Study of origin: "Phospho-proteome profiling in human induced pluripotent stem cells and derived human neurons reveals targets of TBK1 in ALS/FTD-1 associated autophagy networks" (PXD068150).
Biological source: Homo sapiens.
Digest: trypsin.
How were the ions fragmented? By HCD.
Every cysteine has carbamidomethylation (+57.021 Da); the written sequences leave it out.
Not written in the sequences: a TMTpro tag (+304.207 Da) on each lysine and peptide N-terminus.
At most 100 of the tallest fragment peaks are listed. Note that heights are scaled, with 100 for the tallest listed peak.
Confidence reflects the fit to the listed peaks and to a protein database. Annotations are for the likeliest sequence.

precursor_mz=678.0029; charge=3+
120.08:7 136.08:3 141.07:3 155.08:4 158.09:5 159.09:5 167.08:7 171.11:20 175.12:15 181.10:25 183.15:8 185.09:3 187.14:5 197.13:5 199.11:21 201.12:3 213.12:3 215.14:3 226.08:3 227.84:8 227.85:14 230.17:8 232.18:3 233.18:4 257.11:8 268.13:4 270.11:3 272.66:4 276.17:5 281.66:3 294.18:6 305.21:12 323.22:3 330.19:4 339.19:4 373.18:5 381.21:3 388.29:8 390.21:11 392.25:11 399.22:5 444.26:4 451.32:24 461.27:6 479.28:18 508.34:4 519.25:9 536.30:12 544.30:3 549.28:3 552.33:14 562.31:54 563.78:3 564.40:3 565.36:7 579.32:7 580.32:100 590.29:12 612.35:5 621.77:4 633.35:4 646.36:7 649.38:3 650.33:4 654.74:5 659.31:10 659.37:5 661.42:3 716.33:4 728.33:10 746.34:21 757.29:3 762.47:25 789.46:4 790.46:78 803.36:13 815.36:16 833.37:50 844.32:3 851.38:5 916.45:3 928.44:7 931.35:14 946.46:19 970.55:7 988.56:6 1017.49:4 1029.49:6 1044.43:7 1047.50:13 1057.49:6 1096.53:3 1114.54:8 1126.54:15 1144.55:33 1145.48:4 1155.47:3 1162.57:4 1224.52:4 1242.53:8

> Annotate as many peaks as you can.
- y1-NH3+, 158.09
- int. TP-CO, 171.11
- y1+, 175.12
- int. TP-H2O, 181.10
- int. TI-CO, 187.14
- int. TI-H2O, 197.13
- int. TP, 199.11
- int. IS, 201.12
- int. TI, 215.14
- y2+, 276.17
- tag ion, 305.21
- y3-NH3+, 373.18
- y3+, 390.21
- b1+, 392.25
- int. STPL, 399.22
- b2-H2O+, 461.27
- b2+, 479.28
- y4+, 519.25
- a3+, 552.33
- b3-H2O+, 562.31
- b3+, 580.32
- y5+, 590.29
- y11++, 621.77
- y6-H3PO4+, 659.31
- b4-H2O+, 659.37
- y7-H3PO4+, 746.34
- y6+, 757.29
- a5+, 762.47
- b5+, 790.46
- y8-H3PO4+, 833.37
- y7+, 844.32
- y8+, 931.35
- y9-H3PO4+, 946.46
- b7-H2O+, 970.55
- b7+, 988.56
- y9+, 1044.43
- y10-H3PO4+, 1047.50
- y11-H3PO4+, 1144.55
- y10+, 1145.48
- y11-H2O+, 1224.52
- y11+, 1242.53

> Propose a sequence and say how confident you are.
SSTPLPTISSS(ph)AENTR (firm, 98%)

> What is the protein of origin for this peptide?
Lamina-associated polypeptide 2, isoform alpha (TMPO, P42166), residues 158 to 173.

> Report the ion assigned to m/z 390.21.
The identity of the m/z 390.21 peak is y3+: the last 3 residues (NTR), charge 1+.

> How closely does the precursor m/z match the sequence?
The expected m/z is 678.0021, making the error +1.1 ppm.